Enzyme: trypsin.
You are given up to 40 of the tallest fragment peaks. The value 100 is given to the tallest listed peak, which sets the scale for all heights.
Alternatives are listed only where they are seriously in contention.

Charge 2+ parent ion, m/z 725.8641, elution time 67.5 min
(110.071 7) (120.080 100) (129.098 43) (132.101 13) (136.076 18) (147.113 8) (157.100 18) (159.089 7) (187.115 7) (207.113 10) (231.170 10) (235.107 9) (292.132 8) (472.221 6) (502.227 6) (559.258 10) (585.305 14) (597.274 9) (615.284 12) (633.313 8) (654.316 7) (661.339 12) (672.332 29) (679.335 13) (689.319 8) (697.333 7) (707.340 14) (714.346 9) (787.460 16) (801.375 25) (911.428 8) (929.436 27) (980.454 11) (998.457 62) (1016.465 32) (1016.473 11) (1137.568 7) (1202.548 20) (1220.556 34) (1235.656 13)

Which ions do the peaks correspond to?
* 120.080 = imm F
* 132.101 = y1
* 136.076 = imm Y
* 207.113 = internal-SF-CO
* 231.170 = y2
* 235.107 = internal-SF
* 472.221 = internal-PGPYG
* 502.227 = b5
* 585.305 = internal-PGPYGI
* 654.316 = b7-H2O
* 672.332 = b7
* 801.375 = b8
* 911.428 = b9-H2O
* 929.436 = b9
* 998.457 = b10-H2O
* 1016.465 = b10
* 1202.548 = b12-H2O
* 1220.556 = b12

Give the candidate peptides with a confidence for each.
1) SPGPYGIEQSFGVL (0.99)

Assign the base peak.
The peak at m/z 120.080 is imm F: the immonium ion of phenylalanine.

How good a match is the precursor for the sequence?
Calculated m/z 725.8643 implies an error of -0.2 ppm.